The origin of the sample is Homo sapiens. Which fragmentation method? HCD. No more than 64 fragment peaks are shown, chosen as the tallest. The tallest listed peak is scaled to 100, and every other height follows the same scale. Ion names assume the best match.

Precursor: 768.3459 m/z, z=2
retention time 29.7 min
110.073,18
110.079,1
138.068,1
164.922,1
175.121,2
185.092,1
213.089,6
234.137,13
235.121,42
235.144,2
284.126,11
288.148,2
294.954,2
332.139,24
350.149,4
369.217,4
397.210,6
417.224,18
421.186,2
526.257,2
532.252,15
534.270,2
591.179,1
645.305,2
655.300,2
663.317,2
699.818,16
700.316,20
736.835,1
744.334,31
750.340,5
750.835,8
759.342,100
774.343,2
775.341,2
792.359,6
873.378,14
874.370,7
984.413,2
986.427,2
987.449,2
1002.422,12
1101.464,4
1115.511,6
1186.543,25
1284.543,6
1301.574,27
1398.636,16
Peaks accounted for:
175.12,y1 +R
417.22,y3 +QN
532.25,y4 +D
744.33,y6 +PD
873.38,y7 +E
1002.42,y8 +E
1115.51,y9 +L
1186.54,y10 +A
1301.57,y11 +D
1398.64,y12 +P
699.82,y12++
235.12,b2 +HP
350.15,b3 +D
421.19,b4 +A
534.27,b5 +L
663.32,b6 +E
792.36,b7 +E
984.41,y8-H2O
1284.54,y11-NH3
332.14,b3-H2O
645.31,b6-H2O
774.34,b7-H2O
986.43,b9-H2O
1101.46,b10-H2O
759.34,precursor-H2O++
185.09,int. PD-CO
213.09,int. PD
284.13,int. PDA
397.21,int. PDAL
526.26,int. PDALE
655.30,int. PDALEE
110.07,immonium H
700.32,y12++ iso1
Putative peptide: HPDALEEPDDQNR
Estimated confidence: secure
Modified residues: none; Formula: C62H94N20O26; Calculated monoisotopic mass: 1534.6648 Da; Mass error: +8.1 ppm; Matched intensity: 90%; Precursor neutral mass: 1534.677 Da